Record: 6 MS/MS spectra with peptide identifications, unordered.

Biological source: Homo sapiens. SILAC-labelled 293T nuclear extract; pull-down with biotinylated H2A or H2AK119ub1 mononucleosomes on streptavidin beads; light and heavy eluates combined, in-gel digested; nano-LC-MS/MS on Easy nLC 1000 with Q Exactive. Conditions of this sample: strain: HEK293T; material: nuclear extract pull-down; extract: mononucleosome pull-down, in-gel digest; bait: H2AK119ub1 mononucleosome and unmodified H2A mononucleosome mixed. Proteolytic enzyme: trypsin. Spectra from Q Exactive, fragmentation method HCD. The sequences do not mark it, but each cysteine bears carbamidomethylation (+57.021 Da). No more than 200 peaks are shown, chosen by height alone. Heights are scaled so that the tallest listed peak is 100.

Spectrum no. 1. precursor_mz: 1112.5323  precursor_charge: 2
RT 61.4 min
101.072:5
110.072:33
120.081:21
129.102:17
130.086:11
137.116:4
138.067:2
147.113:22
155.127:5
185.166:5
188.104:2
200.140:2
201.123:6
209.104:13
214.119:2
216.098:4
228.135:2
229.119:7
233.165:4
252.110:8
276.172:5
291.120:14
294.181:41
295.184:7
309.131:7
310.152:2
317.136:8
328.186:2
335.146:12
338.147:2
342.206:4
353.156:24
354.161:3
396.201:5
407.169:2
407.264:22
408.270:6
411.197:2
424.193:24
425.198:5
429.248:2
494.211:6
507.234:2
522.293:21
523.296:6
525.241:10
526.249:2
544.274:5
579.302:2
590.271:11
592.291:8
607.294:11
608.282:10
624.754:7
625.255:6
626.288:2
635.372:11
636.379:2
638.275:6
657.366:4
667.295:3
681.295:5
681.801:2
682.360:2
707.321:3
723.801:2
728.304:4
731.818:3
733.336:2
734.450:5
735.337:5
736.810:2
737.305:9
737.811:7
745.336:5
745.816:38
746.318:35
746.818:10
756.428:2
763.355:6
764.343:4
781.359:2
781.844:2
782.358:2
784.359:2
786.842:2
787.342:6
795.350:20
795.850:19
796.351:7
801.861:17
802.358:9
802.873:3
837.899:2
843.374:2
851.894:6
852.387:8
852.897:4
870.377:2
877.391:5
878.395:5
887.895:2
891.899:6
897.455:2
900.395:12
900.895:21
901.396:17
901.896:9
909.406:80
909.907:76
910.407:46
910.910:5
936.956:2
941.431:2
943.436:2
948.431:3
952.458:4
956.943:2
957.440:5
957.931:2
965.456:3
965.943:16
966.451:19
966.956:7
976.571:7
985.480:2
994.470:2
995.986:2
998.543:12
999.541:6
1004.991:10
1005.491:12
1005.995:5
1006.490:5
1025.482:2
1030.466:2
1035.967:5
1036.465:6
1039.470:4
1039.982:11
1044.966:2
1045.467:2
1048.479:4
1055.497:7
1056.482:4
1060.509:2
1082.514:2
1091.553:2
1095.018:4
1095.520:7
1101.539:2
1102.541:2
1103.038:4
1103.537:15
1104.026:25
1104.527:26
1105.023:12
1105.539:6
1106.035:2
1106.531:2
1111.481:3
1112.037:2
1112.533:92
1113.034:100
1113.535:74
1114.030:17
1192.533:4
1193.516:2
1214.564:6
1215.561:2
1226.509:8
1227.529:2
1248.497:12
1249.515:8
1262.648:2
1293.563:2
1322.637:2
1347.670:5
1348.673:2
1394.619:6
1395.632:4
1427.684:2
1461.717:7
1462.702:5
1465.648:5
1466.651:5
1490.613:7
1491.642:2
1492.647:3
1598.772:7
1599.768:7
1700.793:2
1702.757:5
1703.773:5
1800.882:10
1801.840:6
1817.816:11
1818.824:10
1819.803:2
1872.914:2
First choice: NTHATTHNAYDLEVIDIFK with a sodium ion in place of a proton (+21.982 Da); the site is not settled - 0.90
Assignments: 147.113 [y1] | 294.181 [y2] | 407.264 [y3] | 522.293 [y4] | 635.372 [y5] | 734.450 [y6] | 976.571 [y8] | 1347.670 [y11] | 1461.717 [y12] | 1598.772 [y13] | 1800.882 [y15] | 1004.991 [y17++] | 216.098 [b2] | 353.156 [b3] | 424.193 [b4] | 525.241 [b5] | 626.288 [b6] | 763.355 [b7] | 877.391 [b8] | 948.431 [b9] | 1248.497 [b11] | 624.754 [b11++] | 681.295 [b12++] | 1490.613 [b13] | 745.816 [b13++] | 795.350 [b14++] | 1702.757 [b15] | 851.894 [b15++] | 1817.816 [b16] | 909.406 [b16++] | 965.943 [b17++] | 1039.470 [b18++] | 129.102 [y1-H2O] | 130.086 [y1-NH3] | 276.172 [y2-H2O] | 995.986 [y17-H2O++] | 335.146 [b3-H2O] | 407.169 [b4-NH3] | 507.234 [b5-H2O] | 608.282 [b6-H2O] | 745.336 [b7-H2O] | 736.810 [b13-H2O++] | 737.305 [b13-NH3++] | 786.842 [b14-NH3++] | 843.374 [b15-NH3++] | 900.395 [b16-H2O++] | 900.895 [b16-NH3++] | 956.943 [b17-H2O++] | 957.440 [b17-NH3++] | 1030.466 [b18-H2O++] | 188.104 [a2] | 396.201 [a4] | 1103.537 [parent-H2O++] | 1104.026 [parent-NH3++] | 1112.533 [parent++] | 201.123 [internal EV-CO] | 209.104 [internal HA] | 229.119 [internal EV] | 252.110 [internal HN] | 310.152 [internal THA] | 328.186 [internal VID] | 411.197 [internal THAT] | 110.072 [immonium H] | 120.081 [immonium F] | 295.184 [y2 isotope] | 354.161 [b3 isotope] | 408.270 [y3 isotope] | 425.198 [b4 isotope] | 523.296 [y4 isotope] | 526.249 [b5 isotope] | 625.255 [b11++ isotope] | 636.379 [y5 isotope] | 681.801 [b12++ isotope] | 737.811 [b13-NH3++ isotope] | 746.318 [b13++ isotope] | 746.818 [b13++ 2nd isotope] | 795.850 [b14++ isotope] | 796.351 [b14++ 2nd isotope] | 878.395 [b8 isotope] | 901.396 [b16-NH3++ isotope] | 901.896 [b16-NH3++ 2nd isotope] | 909.907 [b16++ isotope] | 910.407 [b16++ 2nd isotope] | 910.910 [b16++ 3rd isotope] | 966.451 [b17++ isotope] | 966.956 [b17++ 2nd isotope] | 1005.491 [y17++ isotope] | 1005.995 [y17++ 2nd isotope] | 1006.490 [y17++ 3rd isotope] | 1104.527 [parent-NH3++ isotope] | 1105.023 [parent-NH3++ 2nd isotope] | 1113.034 [parent++ isotope] | 1113.535 [parent++ 2nd isotope] | 1114.030 [parent++ 3rd isotope] | 1348.673 [y11 isotope] | 1599.768 [y13 isotope] | 1703.773 [b15 isotope] | 1818.824 [b16 isotope]

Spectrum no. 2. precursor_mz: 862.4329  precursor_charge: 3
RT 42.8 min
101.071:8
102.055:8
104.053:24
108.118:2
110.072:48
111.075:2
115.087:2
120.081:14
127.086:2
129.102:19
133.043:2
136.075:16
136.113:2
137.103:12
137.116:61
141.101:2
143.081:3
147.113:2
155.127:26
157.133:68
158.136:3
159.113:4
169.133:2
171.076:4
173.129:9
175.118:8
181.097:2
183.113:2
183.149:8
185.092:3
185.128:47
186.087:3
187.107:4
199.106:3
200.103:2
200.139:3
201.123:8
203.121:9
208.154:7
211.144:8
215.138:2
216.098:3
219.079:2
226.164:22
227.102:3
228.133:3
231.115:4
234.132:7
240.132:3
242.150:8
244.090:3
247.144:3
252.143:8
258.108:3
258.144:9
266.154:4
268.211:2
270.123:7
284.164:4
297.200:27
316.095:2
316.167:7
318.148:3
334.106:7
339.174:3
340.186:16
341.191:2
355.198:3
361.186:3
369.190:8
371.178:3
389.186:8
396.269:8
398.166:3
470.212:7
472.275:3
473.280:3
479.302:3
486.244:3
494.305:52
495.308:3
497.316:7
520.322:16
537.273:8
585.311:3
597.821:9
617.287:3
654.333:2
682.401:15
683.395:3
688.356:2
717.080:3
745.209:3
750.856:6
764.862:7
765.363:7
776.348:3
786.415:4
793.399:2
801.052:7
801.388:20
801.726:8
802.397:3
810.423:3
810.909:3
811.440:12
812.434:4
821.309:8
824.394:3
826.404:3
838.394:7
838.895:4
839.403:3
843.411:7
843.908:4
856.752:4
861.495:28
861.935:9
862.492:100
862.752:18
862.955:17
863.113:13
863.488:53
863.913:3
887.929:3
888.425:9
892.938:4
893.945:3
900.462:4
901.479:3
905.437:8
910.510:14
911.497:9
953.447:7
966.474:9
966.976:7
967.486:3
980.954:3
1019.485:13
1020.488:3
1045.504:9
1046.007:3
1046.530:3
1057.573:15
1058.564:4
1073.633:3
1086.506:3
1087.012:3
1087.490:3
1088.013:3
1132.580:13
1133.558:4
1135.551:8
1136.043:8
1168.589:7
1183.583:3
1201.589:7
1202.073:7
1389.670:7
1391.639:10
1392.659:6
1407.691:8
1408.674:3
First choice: AIMSDK[Label:13C(6)15N(2)]FVTSTSDHFVEGQTVAAK[Label:13C(6)15N(2)] - 0.99
Assignments: 155.127 [y1] | 226.164 [y2] | 297.200 [y3] | 396.269 [y4] | 497.316 [y5] | 682.401 [y7] | 811.440 [y8] | 910.510 [y9] | 1057.573 [y10] | 597.821 [y11++] | 843.411 [y16++] | 892.938 [y17++] | 966.474 [y18++] | 1135.551 [y21++] | 185.128 [b2] | 316.167 [b3] | 654.333 [b6] | 900.462 [b8] | 1391.639 [b13] | 764.862 [b14++] | 838.394 [b15++] | 887.929 [b16++] | 980.954 [b18++] | 137.116 [y1-H2O] | 208.154 [y2-H2O] | 479.302 [y5-H2O] | 1086.506 [b20-H2O++] | 157.133 [a2] | 856.752 [parent-NH3+++] | 115.087 [internal AA-CO] | 143.081 [internal AA] | 173.129 [internal VT-CO] | 183.113 [internal VT-H2O] | 186.087 [internal GQ] | 201.123 [internal VT] | 219.079 [internal MS] | 242.150 [internal VAA] | 247.144 [internal FV] | 252.143 [internal DK[Label:13C(6)15N(2)]] | 316.095 [internal MSD-H2O] | 334.106 [internal MSD] | 339.174 [internal SDK[Label:13C(6)15N(2)]] | 470.212 [internal MSDK[Label:13C(6)15N(2)]] | 486.244 [internal SDK[Label:13C(6)15N(2)]F] | 101.071 [immonium Q] | 102.055 [immonium E] | 104.053 [immonium M] | 110.072 [immonium H] | 120.081 [immonium F] | 111.075 [immonium H isotope] | 158.136 [a2 isotope] | 765.363 [b14++ isotope] | 838.895 [b15++ isotope] | 839.403 [b15++ 2nd isotope] | 843.908 [y16++ isotope] | 966.976 [y18++ isotope] | 967.486 [y18++ 2nd isotope] | 1087.012 [b20-H2O++ isotope] | 1136.043 [y21++ isotope]

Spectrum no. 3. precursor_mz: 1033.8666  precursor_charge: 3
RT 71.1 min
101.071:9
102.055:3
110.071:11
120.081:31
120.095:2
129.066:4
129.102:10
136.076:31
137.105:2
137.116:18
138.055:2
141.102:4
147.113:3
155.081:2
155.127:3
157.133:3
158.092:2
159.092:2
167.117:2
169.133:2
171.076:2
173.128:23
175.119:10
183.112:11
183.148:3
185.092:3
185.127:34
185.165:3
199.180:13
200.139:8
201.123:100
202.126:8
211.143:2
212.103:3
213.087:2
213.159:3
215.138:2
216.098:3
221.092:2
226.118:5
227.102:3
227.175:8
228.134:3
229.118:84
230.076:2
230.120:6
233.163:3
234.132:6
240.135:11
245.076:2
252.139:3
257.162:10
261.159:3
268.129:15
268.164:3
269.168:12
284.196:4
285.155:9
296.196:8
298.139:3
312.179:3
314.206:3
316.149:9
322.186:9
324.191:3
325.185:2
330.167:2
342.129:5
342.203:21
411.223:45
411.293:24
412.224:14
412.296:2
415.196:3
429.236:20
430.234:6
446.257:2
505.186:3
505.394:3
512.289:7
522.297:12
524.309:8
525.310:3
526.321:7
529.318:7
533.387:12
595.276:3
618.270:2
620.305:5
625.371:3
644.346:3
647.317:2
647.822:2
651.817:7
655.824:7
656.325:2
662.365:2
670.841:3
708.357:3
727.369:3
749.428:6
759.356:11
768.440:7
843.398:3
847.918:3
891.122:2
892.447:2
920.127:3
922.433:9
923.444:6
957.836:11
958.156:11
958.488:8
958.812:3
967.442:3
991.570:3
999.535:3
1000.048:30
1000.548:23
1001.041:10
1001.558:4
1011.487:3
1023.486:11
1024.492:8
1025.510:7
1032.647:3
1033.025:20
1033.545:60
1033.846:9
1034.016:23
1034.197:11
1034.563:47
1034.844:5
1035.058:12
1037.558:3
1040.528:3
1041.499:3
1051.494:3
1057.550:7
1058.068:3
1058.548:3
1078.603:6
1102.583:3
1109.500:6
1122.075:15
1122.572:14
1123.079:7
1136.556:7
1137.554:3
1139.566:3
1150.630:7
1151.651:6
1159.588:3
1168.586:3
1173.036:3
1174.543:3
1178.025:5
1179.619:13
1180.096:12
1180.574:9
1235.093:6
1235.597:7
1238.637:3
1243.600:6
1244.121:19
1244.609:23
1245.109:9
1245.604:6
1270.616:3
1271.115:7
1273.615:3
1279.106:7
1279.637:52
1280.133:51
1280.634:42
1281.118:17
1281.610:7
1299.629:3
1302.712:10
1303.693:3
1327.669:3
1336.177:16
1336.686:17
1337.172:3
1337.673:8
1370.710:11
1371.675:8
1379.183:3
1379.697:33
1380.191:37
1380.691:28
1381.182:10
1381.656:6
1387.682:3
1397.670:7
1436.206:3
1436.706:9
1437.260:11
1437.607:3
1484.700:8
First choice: DIISIAEDEDLR[Label:13C(6)15N(4)]VHFEESSK[Label:13C(6)15N(2)]LEDLLR[Label:13C(6)15N(4)] - 0.99
Assignments: 185.127 [y1] | 411.293 [y3] | 526.321 [y4] | 768.440 [y6] | 1078.603 [y9] | 1000.048 [y16++] | 1057.550 [y17++] | 1122.075 [y18++] | 1244.121 [y20++] | 1279.637 [y21++] | 1336.177 [y22++] | 1379.697 [y23++] | 920.127 [y23+++] | 229.118 [b2] | 342.203 [b3] | 429.236 [b4] | 1011.487 [b17++] | 167.117 [y1-H2O] | 1270.616 [y21-H2O++] | 1271.115 [y21-NH3++] | 1327.669 [y22-NH3++] | 324.191 [b3-H2O] | 411.223 [b4-H2O] | 524.309 [b5-H2O] | 1279.106 [b22-NH3++] | 201.123 [a2] | 314.206 [a3] | 199.180 [internal II-CO] | 227.175 [internal II] | 245.076 [internal ED] | 102.055 [immonium E] | 110.071 [immonium H] | 120.081 [immonium F] | 202.126 [a2 isotope] | 230.120 [b2 isotope] | 412.224 [b4-H2O isotope] | 412.296 [y3 isotope] | 525.310 [b5-H2O isotope] | 1000.548 [y16++ isotope] | 1001.041 [y16++ 2nd isotope] | 1122.572 [y18++ isotope] | 1123.079 [y18++ 2nd isotope] | 1280.133 [y21++ isotope] | 1280.634 [y21++ 2nd isotope] | 1336.686 [y22++ isotope] | 1380.191 [y23++ isotope] | 1380.691 [y23++ 2nd isotope] | 1381.182 [y23++ 3rd isotope]

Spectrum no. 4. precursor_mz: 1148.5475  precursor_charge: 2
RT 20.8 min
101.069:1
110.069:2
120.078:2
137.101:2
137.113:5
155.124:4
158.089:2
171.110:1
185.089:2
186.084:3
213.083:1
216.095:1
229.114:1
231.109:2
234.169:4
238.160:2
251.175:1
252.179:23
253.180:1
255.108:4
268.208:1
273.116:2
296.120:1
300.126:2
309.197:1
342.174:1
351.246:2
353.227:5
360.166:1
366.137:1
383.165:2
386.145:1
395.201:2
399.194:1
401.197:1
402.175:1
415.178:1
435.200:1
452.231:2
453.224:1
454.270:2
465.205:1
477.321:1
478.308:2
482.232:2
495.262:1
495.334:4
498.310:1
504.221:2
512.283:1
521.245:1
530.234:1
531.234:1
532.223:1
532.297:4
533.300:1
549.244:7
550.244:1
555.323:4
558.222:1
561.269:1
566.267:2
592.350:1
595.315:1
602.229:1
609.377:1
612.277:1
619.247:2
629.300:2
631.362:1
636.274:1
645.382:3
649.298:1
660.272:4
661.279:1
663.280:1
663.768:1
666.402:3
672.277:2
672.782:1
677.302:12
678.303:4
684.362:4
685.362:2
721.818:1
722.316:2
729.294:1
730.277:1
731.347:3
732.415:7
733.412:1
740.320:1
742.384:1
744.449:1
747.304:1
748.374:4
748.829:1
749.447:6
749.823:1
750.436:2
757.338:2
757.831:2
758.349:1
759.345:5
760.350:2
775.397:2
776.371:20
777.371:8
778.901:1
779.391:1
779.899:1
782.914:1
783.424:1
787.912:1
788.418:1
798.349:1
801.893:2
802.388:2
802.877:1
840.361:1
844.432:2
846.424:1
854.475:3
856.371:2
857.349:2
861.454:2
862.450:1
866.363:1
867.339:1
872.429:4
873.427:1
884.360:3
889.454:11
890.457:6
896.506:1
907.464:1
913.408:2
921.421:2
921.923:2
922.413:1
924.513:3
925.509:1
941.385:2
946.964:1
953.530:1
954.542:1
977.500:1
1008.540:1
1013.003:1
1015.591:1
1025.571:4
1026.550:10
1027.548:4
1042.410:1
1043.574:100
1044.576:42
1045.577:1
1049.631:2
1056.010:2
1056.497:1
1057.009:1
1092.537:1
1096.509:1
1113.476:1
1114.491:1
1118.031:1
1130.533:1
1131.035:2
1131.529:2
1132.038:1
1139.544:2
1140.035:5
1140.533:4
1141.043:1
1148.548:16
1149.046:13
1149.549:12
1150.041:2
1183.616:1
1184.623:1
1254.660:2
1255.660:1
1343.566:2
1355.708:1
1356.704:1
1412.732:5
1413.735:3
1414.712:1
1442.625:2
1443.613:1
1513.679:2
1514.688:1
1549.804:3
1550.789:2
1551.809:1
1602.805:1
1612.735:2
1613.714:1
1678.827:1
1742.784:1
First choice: NASMNTQHGTATEVAVETTTPK[Label:13C(6)15N(2)] - 0.99
Assignments: 155.124 [y1] | 252.179 [y2] | 353.227 [y3] | 454.270 [y4] | 555.323 [y5] | 684.362 [y6] | 783.424 [y7] | 854.475 [y8] | 953.530 [y9] | 1183.616 [y11] | 1254.660 [y12] | 1355.708 [y13] | 1412.732 [y14] | 1549.804 [y15] | 775.397 [y15++] | 946.964 [y18++] | 1056.010 [y20++] | 186.084 [b2] | 273.116 [b3] | 619.247 [b6] | 747.304 [b7] | 884.360 [b8] | 941.385 [b9] | 1113.476 [b11] | 1343.566 [b13] | 672.277 [b13++] | 1442.625 [b14] | 721.818 [b14++] | 1513.679 [b15] | 757.338 [b15++] | 1612.735 [b16] | 234.169 [y2-H2O] | 255.108 [b3-H2O] | 386.145 [b4-H2O] | 602.229 [b6-NH3] | 729.294 [b7-H2O] | 730.277 [b7-NH3] | 866.363 [b8-H2O] | 867.339 [b8-NH3] | 663.280 [b13-H2O++] | 663.768 [b13-NH3++] | 748.829 [b15-NH3++] | 798.349 [b16-NH3++] | 913.408 [b18-NH3++] | 158.089 [a2] | 856.371 [a8] | 1139.544 [parent-H2O++] | 1140.035 [parent-NH3++] | 1148.548 [parent++] | 101.069 [immonium Q] | 110.069 [immonium H] | 253.180 [y2 isotope] | 672.782 [b13++ isotope] | 685.362 [y6 isotope] | 722.316 [b14++ isotope] | 1140.533 [parent-NH3++ isotope] | 1141.043 [parent-NH3++ 2nd isotope] | 1149.046 [parent++ isotope] | 1149.549 [parent++ 2nd isotope] | 1150.041 [parent++ 3rd isotope] | 1184.623 [y11 isotope] | 1255.660 [y12 isotope] | 1356.704 [y13 isotope] | 1413.735 [y14 isotope] | 1514.688 [b15 isotope]

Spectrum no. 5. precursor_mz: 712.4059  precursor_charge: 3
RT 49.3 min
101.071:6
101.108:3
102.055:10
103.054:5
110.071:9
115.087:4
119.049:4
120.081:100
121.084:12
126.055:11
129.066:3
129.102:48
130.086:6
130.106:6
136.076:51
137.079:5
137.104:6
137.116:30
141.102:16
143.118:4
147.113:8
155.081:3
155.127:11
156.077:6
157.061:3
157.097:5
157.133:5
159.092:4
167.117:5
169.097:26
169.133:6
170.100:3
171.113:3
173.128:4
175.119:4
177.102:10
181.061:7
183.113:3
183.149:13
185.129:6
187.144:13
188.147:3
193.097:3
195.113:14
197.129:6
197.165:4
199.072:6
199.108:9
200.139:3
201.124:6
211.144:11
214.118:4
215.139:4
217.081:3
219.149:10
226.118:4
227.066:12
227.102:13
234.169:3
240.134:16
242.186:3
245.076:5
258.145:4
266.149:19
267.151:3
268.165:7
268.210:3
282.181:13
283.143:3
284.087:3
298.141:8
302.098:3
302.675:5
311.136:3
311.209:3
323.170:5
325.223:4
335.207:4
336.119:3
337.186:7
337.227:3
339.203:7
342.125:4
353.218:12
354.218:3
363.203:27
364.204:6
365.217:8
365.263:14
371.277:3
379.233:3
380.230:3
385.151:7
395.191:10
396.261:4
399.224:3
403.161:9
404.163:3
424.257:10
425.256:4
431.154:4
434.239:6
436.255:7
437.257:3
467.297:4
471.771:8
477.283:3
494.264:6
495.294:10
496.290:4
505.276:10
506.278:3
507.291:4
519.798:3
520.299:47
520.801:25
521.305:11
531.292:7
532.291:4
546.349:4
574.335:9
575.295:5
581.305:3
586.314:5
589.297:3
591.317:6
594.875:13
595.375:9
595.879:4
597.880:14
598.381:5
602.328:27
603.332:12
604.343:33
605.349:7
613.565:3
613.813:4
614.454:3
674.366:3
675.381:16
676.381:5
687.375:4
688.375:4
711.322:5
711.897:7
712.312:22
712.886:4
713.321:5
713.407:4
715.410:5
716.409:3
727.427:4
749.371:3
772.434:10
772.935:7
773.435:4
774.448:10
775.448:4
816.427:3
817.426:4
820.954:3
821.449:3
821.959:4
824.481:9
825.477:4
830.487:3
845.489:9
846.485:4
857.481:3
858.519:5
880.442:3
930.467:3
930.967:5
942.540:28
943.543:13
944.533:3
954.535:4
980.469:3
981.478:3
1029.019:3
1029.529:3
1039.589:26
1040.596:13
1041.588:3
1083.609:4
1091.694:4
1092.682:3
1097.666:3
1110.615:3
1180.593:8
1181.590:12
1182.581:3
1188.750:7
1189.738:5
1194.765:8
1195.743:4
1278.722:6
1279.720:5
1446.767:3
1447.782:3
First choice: AAPLAAPPPAPAAPPAVAPPAGPR[Label:13C(6)15N(4)] - 0.98
Assignments: 185.129 [y1] | 282.181 [y2] | 339.203 [y3] | 507.291 [y5] | 604.343 [y6] | 302.675 [y6++] | 675.381 [y7] | 774.448 [y8] | 845.489 [y9] | 942.540 [y10] | 471.771 [y10++] | 1039.589 [y11] | 520.299 [y11++] | 1278.722 [y14] | 772.434 [y17++] | 820.954 [y18++] | 240.134 [b3] | 353.218 [b4] | 424.257 [b5] | 495.294 [b6] | 857.481 [b10] | 954.535 [b11] | 167.117 [y1-H2O] | 335.207 [b4-H2O] | 477.283 [b6-H2O] | 574.335 [b7-H2O] | 115.087 [a2] | 325.223 [a4] | 396.261 [a5] | 467.297 [a6] | 226.118 [internal PAG] | 266.149 [internal APP] | 268.165 [internal PAV] | 323.170 [internal PPAG] | 337.186 [internal AAPP] | 363.203 [internal APPP] | 365.217 [internal PPAV] | 434.239 [internal PPAPA] | 436.255 [internal PPAVA] | 505.276 [internal PPAPAA] | 531.292 [internal PPPAPA] | 267.151 [internal APP isotope] | 354.218 [b4 isotope] | 364.204 [internal APPP isotope] | 425.256 [b5 isotope] | 437.257 [internal PPAVA isotope] | 506.278 [internal PPAPAA isotope] | 520.801 [y11++ isotope] | 521.305 [y11++ 2nd isotope] | 532.291 [internal PPPAPA isotope] | 605.349 [y6 isotope] | 676.381 [y7 isotope] | 772.935 [y17++ isotope] | 773.435 [y17++ 2nd isotope] | 775.448 [y8 isotope] | 821.449 [y18++ isotope] | 846.485 [y9 isotope] | 943.543 [y10 isotope] | 1040.596 [y11 isotope] | 1279.720 [y14 isotope]

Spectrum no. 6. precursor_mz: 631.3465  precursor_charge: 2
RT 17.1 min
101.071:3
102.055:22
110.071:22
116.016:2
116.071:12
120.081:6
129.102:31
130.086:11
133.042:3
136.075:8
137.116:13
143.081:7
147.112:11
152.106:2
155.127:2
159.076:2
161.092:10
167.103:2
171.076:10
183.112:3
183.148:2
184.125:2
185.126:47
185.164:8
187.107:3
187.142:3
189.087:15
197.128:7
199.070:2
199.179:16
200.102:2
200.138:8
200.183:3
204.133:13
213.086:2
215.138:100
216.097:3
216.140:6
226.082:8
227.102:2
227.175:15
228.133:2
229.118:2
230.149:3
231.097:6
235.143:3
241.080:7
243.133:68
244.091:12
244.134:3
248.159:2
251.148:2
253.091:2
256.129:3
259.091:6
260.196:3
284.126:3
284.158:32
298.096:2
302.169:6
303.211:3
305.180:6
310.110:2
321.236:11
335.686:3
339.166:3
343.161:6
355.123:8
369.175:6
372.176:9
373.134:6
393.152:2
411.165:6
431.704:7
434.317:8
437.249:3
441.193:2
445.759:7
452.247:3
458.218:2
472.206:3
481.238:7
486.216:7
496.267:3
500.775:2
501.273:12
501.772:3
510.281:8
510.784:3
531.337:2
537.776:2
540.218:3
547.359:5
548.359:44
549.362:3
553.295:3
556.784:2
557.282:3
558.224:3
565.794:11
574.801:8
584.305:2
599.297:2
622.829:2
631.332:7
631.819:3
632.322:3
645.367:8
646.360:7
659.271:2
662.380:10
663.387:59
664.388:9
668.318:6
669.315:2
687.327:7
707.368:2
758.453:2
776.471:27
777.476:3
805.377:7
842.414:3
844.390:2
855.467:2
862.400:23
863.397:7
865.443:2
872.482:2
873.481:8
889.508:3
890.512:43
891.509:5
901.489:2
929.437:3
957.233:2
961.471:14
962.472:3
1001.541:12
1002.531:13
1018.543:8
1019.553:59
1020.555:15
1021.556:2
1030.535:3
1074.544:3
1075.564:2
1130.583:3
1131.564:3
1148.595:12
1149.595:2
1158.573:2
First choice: LEENIDNIK[Label:13C(6)15N(2)]R[Label:13C(6)15N(4)] - 0.99
Assignments: 185.126 [y1] | 321.236 [y2] | 434.317 [y3] | 548.359 [y4] | 663.387 [y5] | 776.471 [y6] | 890.512 [y7] | 445.759 [y7++] | 1019.553 [y8] | 510.281 [y8++] | 1148.595 [y9] | 574.801 [y9++] | 243.133 [b2] | 372.176 [b3] | 486.216 [b4] | 599.297 [b5] | 531.337 [y4-NH3] | 646.360 [y5-NH3] | 758.453 [y6-H2O] | 873.481 [y7-NH3] | 437.249 [y7-NH3++] | 1001.541 [y8-H2O] | 1002.531 [y8-NH3] | 501.273 [y8-H2O++] | 1130.583 [y9-H2O] | 1131.564 [y9-NH3] | 565.794 [y9-H2O++] | 215.138 [a2] | 458.218 [a4] | 622.829 [parent-NH3++] | 200.138 [internal NI-CO] | 216.097 [internal EN-CO] | 226.082 [internal EN-H2O] | 228.133 [internal NI] | 229.118 [internal ID] | 231.097 [internal EE-CO] | 241.080 [internal EE-H2O] | 244.091 [internal EN] | 259.091 [internal EE] | 343.161 [internal NID] | 355.123 [internal EEN-H2O] | 373.134 [internal EEN] | 102.055 [immonium E] | 216.140 [a2 isotope] | 244.134 [b2 isotope] | 501.772 [y8-H2O++ isotope] | 510.784 [y8++ isotope] | 549.362 [y4 isotope] | 664.388 [y5 isotope] | 777.476 [y6 isotope] | 891.509 [y7 isotope] | 1020.555 [y8 isotope] | 1021.556 [y8 2nd isotope] | 1149.595 [y9 isotope]